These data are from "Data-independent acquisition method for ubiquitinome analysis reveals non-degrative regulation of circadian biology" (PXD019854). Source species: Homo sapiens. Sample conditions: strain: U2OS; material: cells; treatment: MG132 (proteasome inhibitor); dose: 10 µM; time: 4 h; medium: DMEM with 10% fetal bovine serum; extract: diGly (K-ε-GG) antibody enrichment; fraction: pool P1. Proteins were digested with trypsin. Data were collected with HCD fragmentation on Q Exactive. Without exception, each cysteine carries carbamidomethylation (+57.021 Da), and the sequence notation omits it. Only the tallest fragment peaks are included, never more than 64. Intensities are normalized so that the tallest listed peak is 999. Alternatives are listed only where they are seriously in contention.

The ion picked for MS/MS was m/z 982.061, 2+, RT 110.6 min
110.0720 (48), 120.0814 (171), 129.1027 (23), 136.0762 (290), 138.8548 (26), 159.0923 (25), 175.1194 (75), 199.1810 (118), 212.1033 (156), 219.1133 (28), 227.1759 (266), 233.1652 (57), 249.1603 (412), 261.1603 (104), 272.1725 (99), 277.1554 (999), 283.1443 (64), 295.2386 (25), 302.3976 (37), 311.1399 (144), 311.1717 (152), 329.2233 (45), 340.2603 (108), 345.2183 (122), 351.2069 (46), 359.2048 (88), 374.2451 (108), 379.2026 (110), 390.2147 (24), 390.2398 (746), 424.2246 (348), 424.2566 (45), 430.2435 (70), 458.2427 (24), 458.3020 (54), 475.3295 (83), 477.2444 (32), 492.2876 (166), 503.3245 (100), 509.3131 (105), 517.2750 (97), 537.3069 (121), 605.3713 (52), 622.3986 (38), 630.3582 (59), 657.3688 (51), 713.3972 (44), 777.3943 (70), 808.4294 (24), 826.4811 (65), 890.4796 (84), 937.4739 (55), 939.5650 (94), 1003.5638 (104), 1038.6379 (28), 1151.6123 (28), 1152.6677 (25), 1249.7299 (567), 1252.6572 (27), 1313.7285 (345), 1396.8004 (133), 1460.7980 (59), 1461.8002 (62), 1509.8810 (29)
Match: YLLLFPNVLLM(ox)LSASPR (high, 99%)
Mods: oxidation on M11
Elemental formula: C93H151N21O23S
Backbone bonds with an ion: 13 of 16
Taxon: Homo sapiens
Measured neutral mass: 1962.107 Da
Residues whose order the peaks leave open: Y1-L2, P6-V8
Annotation: 120.0814 imm. F, 136.0762 imm. Y, 175.1194 y1, 199.1810 internal LL-CO, 212.1033 internal PN, 227.1759 internal LL, 233.1652 internal LF-CO, 249.1603 a2, 261.1603 internal LF, 272.1725 y2, 277.1554 b2, 311.1717 internal PNV, 340.2603 internal LLL, 359.2048 y3, 374.2451 internal LLF, 390.2398 b3, 424.2566 internal PNVL, 430.2435 y4, 458.2427 internal FPNV, 475.3295 a4, 503.3245 b4, 517.2750 y5, 630.3582 y6, 657.3688 y12^2, 713.3972 y7-CH4SO, 777.3943 y7, 826.4811 y8-CH4SO, 890.4796 y8, 939.5650 y9-CH4SO, 1003.5638 y9, 1038.6379 y10-CH4SO, 1249.7299 y12-CH4SO, 1313.7285 y12, 1396.8004 y13-CH4SO, 1460.7980 y13, 1461.8002 y13 isotope, 1509.8810 y14-CH4SO